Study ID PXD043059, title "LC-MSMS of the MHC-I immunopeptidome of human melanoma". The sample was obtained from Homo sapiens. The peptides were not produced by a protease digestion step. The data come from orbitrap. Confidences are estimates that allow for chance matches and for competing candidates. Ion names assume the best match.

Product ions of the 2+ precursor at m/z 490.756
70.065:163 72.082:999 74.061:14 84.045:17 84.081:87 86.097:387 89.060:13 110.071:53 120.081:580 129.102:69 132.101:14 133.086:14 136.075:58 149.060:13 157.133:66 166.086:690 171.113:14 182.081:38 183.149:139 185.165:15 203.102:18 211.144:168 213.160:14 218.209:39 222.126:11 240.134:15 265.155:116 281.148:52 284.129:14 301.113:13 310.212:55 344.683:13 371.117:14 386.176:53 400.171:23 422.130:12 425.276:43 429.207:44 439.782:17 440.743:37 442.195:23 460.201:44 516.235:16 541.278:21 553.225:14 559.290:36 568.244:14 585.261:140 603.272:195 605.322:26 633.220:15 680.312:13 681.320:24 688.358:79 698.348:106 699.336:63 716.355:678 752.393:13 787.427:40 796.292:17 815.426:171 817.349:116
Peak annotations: y(1) +F 166.086, y(2) +V 265.155, b(4) 429.207, b(5) +S 516.235, b(6) +S 603.272, b(7) +L 716.355, b(8) +V 815.426, b(2)-NH3 240.134, b(6)-H2O 585.261, b(7)-H2O 698.348, b(7)-NH3 699.336, a(7) 688.358, a(8) 787.427, int LV-CO 185.165, int LV 213.160, int QGD 301.113, immonium V 72.082, immonium Q-NH3 84.045, immonium K-NH3 84.081, immonium L/I 86.097, immonium F 120.081
Interpretation: KQGDSSLVF (high)
Elemental formula: C43H69N11O15 | Calculated monoisotopic mass: 979.4975 Da | Intensity explained: 73% | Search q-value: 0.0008 | Protein: DNA-directed RNA polymerase I subunit RPA2 (POLR1B, Q9H9Y6) | Protein positions: 786-794 | Species: Homo sapiens | Order not fixed by the main ion series: K1-D4